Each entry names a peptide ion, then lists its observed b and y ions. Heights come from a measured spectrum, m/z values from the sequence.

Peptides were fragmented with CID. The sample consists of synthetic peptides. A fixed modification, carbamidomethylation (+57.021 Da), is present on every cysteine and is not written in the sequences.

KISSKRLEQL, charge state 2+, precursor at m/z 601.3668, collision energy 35
242.186	17	b2
260.160	5	y2
272.676	1	b5++
329.218	1	b3
389.203	2	y3
393.745	2	y6++
416.250	1	b4
437.261	2	y7++
471.790	15	b8++
480.777	46	y8++
502.287	3	y4
535.819	77	b9++
537.319	81	y9++
658.388	17	y5
700.446	6	b6
786.483	8	y6
813.531	5	b7
873.515	13	y7
942.573	29	b8
960.547	100	y8
1070.632	1	b9
1073.631	21	y9

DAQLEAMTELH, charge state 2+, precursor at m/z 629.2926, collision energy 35
187.071	5	b2
269.161	12	y2
315.130	22	b3
351.168	2	y6++
398.203	25	y3
428.214	24	b4
472.231	7	y8++
499.251	49	y4
536.261	42	y9++
557.257	51	b5
571.779	100	y10++
630.292	1	y5
701.329	72	y6
759.334	36	b7
830.371	80	y7
860.382	29	b8
943.455	38	y8
989.424	11	b9
1071.514	3	y9
1102.509	23	b10
1142.551	1	y10

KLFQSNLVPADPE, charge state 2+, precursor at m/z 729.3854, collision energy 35
242.186	1	b2
245.113	12	y2
359.698	1	b6++
360.140	5	y3
389.255	1	b3
416.240	1	b7++
431.177	1	y4
514.300	1	b9++
517.313	3	b4
528.230	91	y5
604.345	1	b5
607.332	1	b11++
627.298	3	y6
718.388	1	b6
740.383	1	y7
831.472	3	b7
854.425	1	y8
930.541	100	b8
941.457	1	y9
1027.594	1	b9
1069.516	1	y10
1098.631	3	b10
1213.658	15	b11
1216.584	1	y11
1310.710	1	b12
1329.668	1	y12

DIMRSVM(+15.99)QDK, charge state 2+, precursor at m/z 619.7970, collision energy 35
229.118	2	b2
262.140	9	y2
302.150	1	b5++
351.684	1	b6++
360.159	9	b3
362.171	1	y6++
390.198	7	y3
425.202	1	b7++
440.221	3	y7++
489.231	52	b8++
505.742	23	y8++
516.260	8	b4
537.234	13	y4
562.284	100	y9++
603.292	16	b5
636.302	2	y5
702.360	24	b6
723.334	8	y6
849.396	24	b7
879.435	3	y7
977.454	23	b8
1010.476	6	y8
1092.481	36	b9
1123.560	1	y9

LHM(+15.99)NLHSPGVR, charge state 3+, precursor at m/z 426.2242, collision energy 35
126.079	1	b2++
166.108	4	y3++
175.119	7	y1
214.634	5	y4++
251.150	41	b2
258.150	4	y5++
274.187	1	y2
326.680	10	y6++
331.209	4	y3
381.689	35	b6++
398.186	4	b3
428.262	1	y4
440.243	4	y8++
473.732	2	b8++
512.229	4	b4
513.761	100	y9++
515.294	45	y5
551.777	7	b10++
582.291	16	y10++
625.313	8	b5
652.353	6	y6
762.372	2	b6
849.404	1	b7
879.480	1	y8

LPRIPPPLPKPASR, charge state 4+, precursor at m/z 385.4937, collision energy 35
167.098	1	y3++
175.119	13	y1
184.126	1	b3++
211.144	6	b2
215.624	2	y4++
219.134	1	y6+++
240.668	4	b4++
262.151	1	y2
289.180	51	y8+++
289.195	51	b5++
321.531	3	y9+++
333.188	2	y3
337.721	28	b6++
353.882	21	y10+++
367.245	24	b3
370.578	6	b10+++
386.247	1	b7++
391.577	1	y11+++
402.929	2	b11+++
426.608	1	b12+++
430.241	8	y4
433.266	100	y8++
475.961	32	y13+++
480.329	13	b4
481.793	30	y9++
491.316	2	b9++
530.319	6	y10++
555.363	1	b10++
558.336	1	y5
577.382	2	b5
586.861	1	y11++
603.890	1	b11++
639.408	1	b12++
655.389	5	y6
674.435	1	b6
713.438	1	y13++
768.473	1	y7
771.488	1	b7
865.525	1	y8
884.572	1	b8